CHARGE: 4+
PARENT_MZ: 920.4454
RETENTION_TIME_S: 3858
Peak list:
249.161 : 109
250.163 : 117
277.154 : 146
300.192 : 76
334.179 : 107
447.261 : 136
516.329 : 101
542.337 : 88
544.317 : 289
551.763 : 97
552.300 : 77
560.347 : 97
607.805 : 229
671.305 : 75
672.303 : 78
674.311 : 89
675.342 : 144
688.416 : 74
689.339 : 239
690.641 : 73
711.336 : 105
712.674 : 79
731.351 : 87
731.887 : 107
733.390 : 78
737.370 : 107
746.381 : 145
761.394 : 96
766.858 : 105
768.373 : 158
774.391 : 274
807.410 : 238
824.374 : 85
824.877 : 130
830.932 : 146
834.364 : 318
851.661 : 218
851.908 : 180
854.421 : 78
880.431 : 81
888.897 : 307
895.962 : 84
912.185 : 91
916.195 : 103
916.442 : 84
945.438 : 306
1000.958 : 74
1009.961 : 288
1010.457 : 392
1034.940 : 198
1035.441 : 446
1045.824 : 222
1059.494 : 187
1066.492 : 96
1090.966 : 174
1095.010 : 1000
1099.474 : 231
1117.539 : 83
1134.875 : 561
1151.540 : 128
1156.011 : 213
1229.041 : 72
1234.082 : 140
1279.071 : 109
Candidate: YIGPIPDKSDQYLGLELEDEESKHDGVYQGQR
P(correct): 0.90
Not ruled out: -
PTMs: none
Precursor error: +1.1 ppm
Explained intensity: 58%
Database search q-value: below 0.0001
Observed mass: 3677.752 Da
Annotated peaks: 249.161 [a2+] | 277.154 [b2+] | 334.179 [b3+] | 447.261 [internal YLGL] | 544.317 [b5+] | 607.805 [b11++] | 671.305 [internal PDKSDQ] | 689.339 [b12++] | 711.336 [y18+++] | 737.370 [b13-NH3++] | 766.858 [y13++] | 774.391 [b14++] | 807.410 [y7+] | 824.374 [y14++] | 824.877 [y14++ M+1] | 830.932 [b15++] | 888.897 [y15++] | 916.195 [p-NH3++++] | 916.442 [p-NH3++++ M+1] | 945.438 [y16++] | 1000.958 [y17-H2O++] | 1009.961 [y17++] | 1010.457 [y17++ M+1] | 1045.824 [y27+++] | 1059.494 [y9+] | 1066.492 [y18++] | 1095.010 [y19++] | 1134.875 [y30+++] | 1151.540 [y20++]

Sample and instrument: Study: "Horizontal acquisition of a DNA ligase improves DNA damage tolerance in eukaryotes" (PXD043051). The material is from Adineta vaga. Sample details: material: whole animal soluble protein extract. Protease: trypsin. Instrument used: timsTOF Pro.